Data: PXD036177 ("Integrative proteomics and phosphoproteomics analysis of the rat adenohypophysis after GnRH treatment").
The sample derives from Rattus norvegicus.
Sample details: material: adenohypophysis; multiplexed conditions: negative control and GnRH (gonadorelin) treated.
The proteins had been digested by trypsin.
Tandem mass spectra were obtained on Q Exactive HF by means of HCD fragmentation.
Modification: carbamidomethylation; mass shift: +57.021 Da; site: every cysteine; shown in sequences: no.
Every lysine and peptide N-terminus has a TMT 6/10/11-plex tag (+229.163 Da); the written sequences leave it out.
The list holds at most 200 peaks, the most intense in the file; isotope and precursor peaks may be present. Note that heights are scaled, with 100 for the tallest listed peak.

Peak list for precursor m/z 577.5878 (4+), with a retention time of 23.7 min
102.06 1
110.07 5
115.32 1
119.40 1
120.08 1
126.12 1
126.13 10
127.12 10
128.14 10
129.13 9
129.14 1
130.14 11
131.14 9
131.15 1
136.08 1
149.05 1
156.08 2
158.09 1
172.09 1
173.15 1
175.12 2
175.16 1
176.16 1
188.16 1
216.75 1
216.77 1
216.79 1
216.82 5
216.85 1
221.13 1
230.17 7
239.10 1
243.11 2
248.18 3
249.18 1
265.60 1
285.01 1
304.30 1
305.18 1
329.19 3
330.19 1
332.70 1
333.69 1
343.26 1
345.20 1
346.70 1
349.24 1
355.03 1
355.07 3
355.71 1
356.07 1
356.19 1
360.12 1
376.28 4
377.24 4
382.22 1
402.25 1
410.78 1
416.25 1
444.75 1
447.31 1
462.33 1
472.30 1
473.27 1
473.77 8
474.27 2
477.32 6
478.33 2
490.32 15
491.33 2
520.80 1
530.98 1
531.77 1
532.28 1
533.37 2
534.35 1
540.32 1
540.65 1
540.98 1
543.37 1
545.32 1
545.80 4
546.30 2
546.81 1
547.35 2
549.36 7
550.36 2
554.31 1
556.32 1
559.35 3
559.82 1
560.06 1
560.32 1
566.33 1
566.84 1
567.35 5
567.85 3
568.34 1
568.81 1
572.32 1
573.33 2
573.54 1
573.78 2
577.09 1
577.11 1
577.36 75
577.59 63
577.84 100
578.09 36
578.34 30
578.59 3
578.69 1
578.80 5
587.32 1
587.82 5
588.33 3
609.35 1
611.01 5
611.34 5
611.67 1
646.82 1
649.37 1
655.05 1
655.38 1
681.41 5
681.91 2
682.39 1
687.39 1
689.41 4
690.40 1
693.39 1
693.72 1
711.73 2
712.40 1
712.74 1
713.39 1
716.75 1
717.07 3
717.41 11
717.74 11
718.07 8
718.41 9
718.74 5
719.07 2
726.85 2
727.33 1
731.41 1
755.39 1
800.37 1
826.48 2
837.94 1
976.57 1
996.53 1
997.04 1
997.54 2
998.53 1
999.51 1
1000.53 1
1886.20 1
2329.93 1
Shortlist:
- DKEDLDSKPDTK [99%]
Matched intensity: 56%
Cleavages seen: 7 of 11
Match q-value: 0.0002
From protein: Midasin (Mdn1, A0A0G2K9L9)
Location: 4708-4719
Protein's organism: Rattus norvegicus
Residues the ladder does not order: K2-E3, L5-D6, S7-K8, P9-D10
Peak identities:
y1	376.28
y2	477.32
y4	689.41
y6++	567.35
y8++	681.41
y11+++	655.05
b1	345.20
b3++	416.25
b4++	473.77
b6++	587.82
b8+++	540.32
b10+++	611.01
prec-NH3++++	573.33
prec++++	577.59
imm E	102.06
cleaved tag	230.17
reporter ion	126.12
reporter ion	126.13
reporter ion	127.12
reporter ion	128.14
reporter ion	129.13
reporter ion	129.14
reporter ion	130.14
reporter ion	131.14
reporter ion	131.15
b4++ 13C	474.27
y2 13C	478.33
y6++ 13C	567.85
prec++++ 13C	577.84
prec++++ 13C2	578.09
prec++++ 13C3	578.34
b6++ 13C	588.33
b10+++ 13C	611.34
b10+++ 13C2	611.67
y11+++ 13C	655.38
y8++ 13C	681.91
y4 13C	690.40